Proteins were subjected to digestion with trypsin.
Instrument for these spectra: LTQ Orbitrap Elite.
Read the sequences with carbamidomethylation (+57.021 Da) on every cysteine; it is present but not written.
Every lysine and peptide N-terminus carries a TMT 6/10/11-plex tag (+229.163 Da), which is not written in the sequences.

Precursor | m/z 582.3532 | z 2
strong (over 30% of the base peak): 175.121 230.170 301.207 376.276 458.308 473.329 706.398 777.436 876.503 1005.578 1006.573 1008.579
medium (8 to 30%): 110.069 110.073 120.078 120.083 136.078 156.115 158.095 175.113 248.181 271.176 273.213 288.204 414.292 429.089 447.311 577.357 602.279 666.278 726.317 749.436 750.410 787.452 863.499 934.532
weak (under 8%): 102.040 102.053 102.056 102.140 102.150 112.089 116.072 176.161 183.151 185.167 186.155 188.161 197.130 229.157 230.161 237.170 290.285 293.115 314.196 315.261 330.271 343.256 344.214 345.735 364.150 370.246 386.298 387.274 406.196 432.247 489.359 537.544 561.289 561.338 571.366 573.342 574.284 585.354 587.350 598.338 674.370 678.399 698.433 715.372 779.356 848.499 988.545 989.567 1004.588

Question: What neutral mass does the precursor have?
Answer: The calculation (m/z − 1.00728) × 2 returns 1162.692 Da.

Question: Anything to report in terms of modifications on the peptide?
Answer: No.

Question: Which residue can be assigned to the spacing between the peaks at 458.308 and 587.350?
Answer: A difference of 129.042 is observed; it matches glutamate (E), residue mass 129.043.

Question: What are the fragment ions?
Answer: y1 +R at 175.121, y2 +L at 288.204, y3 +V at 387.274, y4 +A at 458.308, y5 +E at 587.350, y6 +Y at 750.410, y7 +I at 863.499, y7^2 at 432.247, b1 +A at 301.207, b2 +I at 414.292, b3 +Y at 577.357, b4 +E at 706.398, b5 +A at 777.436, b6 +V at 876.503, y1-17 at 158.095, y2-17 at 271.176, y3-17 at 370.246, a1 at 273.213, a2 at 386.298, a4 at 678.399, a5 at 749.436, precursor-18^2 at 573.342, internal YEA at 364.150, internal IYE at 406.196, E immonium at 102.056, Y immonium at 136.078, cleaved tag at 230.170

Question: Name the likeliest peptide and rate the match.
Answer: AIYEAVLR (prob. 99%)

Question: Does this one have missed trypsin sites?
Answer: No site was missed.

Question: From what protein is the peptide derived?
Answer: Xaa-Pro dipeptidase (Pepd, Q5I0D7), residues 304 to 311.

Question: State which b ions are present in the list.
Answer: b1, b2, b3, b4, b5 and b6.